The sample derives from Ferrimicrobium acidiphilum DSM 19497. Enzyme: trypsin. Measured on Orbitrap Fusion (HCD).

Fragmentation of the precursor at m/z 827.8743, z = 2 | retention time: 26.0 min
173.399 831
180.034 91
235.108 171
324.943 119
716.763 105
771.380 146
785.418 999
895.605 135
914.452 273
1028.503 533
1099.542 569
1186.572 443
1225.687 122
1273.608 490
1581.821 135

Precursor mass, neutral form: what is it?
Taking the proton mass 1.00728 off the m/z and then multiplying by 2 gives 1653.734 Da.

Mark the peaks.
y7 = 785.418, y8 = 914.452, y9 = 1028.503, y10 = 1099.542, y11 = 1186.572, y12 = 1273.608, b2 = 235.108

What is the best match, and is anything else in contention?
YAM(+15.99)SSANEPIEEAAR
Match probability: 0.99

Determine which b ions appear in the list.
b2.

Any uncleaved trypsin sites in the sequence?
None present.

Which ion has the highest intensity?
m/z 785.418 is y7: the last 7 residues (PIEEAAR), charge 1+.